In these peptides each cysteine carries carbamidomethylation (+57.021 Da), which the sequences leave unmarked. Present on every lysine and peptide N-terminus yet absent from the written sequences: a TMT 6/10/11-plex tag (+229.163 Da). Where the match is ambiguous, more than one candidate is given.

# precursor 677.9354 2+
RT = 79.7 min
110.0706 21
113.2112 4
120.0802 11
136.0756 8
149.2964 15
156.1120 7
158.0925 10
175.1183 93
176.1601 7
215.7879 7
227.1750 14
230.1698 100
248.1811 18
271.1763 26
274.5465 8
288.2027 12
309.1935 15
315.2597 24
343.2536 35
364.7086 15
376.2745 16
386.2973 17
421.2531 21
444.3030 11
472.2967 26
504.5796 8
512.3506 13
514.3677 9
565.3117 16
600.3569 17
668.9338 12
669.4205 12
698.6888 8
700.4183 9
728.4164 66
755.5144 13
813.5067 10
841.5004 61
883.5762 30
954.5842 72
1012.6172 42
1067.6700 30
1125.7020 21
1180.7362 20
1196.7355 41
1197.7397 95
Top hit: LEQQLLILR (confidence 0.99)
PTMs: only the fixed ones
Formula: C59[13C]4H112N15[15N]O16
Theoretical neutral mass: 1353.8547 Da
Mass error: +1.2 ppm
Intensity explained: 64%
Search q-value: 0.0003
Neutral mass: 1353.856 Da
Residues whose order the peaks leave open: none
Marked peaks:
158.0925: y(1)-NH3
175.1183: y(1)
227.1750: int(LL)
230.1698: intact tag
271.1763: y(2)-NH3
288.2027: y(2)
315.2597: a(1)
343.2536: b(1)
444.3030: a(2)
472.2967: b(2)
514.3677: y(4)
600.3569: b(3)
668.9338: precursor-H2O++
669.4205: precursor-NH3++
700.4183: a(4)
728.4164: b(4)
755.5144: y(6)
813.5067: a(5)
841.5004: b(5)
883.5762: y(7)
954.5842: b(6)
1012.6172: y(8)
1067.6700: b(7)

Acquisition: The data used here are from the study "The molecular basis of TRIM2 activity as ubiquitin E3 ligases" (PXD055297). Organisms in this study: Homo sapiens and Mus musculus. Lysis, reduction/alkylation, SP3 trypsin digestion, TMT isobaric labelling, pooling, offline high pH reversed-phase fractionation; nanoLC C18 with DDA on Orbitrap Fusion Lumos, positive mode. Experimental condition: method: TMT isobaric labelling, high pH reversed-phase fractionation, nanoLC-MS/MS DDA; fraction: fraction 3. Cleaved with trypsin. The experiment used HCD for fragmentation.